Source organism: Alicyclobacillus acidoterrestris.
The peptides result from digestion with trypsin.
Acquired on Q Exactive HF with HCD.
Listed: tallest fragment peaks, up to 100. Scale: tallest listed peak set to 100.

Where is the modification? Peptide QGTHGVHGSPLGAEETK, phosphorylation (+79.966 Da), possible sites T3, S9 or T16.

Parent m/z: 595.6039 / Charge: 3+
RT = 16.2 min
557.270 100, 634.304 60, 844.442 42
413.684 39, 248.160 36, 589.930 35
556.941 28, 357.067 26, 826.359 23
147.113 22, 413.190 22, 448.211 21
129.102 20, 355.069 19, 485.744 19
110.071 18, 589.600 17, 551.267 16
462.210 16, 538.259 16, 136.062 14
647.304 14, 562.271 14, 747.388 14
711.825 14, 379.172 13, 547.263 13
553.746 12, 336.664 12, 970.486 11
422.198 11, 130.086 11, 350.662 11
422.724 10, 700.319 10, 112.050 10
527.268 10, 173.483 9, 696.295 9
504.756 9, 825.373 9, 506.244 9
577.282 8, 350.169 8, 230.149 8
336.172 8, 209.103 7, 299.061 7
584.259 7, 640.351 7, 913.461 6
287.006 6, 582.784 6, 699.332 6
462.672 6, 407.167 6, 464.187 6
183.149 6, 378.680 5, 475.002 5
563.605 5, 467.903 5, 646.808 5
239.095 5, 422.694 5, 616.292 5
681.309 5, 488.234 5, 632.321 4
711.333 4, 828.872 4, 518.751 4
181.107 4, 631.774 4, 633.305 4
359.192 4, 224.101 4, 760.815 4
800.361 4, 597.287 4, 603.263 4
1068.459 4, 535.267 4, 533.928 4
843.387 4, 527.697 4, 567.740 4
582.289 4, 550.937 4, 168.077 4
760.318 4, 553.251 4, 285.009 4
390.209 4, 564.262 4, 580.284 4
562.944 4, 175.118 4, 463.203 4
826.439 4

With the modification on S9 there is a fit to y11++ at 603.263, y13++ at 681.309 and y10 at 1068.459; with it on T3 there is not. When tested against y2 at 248.160, y6 at 634.304 and y8 at 844.442, the placement at S9 holds and the placement at T16 does not. The modification sits at S9, so the peptide is QGTHGVHGS(+79.97)PLGAEETK.

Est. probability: 99%
Fragment ions:
y1	147.11
y2	248.16
y4	506.24
y5	577.28
y6	634.30
y7	747.39
y8	844.44
y8++	422.72
y10	1068.46
y11++	603.26
y13++	681.31
y15++	800.36
y16++	828.87
b6	580.28
y1-H2O	129.10
y1-NH3	130.09
y2-H2O	230.15
y3-H2O	359.19
y4-H2O	488.23
y6-H2O	616.29
y9-H3PO4	913.46
y10-H3PO4	970.49
y10-H3PO4++	485.74
y13-H3PO4++	632.32
b2-H2O	168.08
b4-NH3	407.17
b5-H2O	463.20
b5-NH3	464.19
b6-H2O	562.27
b7-H2O	699.33
b7-NH3	700.32
b7-H2O++	350.17
b7-NH3++	350.66
b8-H2O++	378.68
b8-NH3++	379.17
b9-H3PO4	843.39
b9-H3PO4++	422.20
b9-NH3++	462.67
b11-H3PO4++	527.27
b11-NH3++	567.74
b13-NH3++	631.77
b14-NH3++	696.30
b15-H2O++	760.32
b15-NH3++	760.82
prec-H3PO4+++	562.94
prec-H2O+++	589.60
prec-NH3+++	589.93
internal-PLGAEE	597.29
imm H	110.07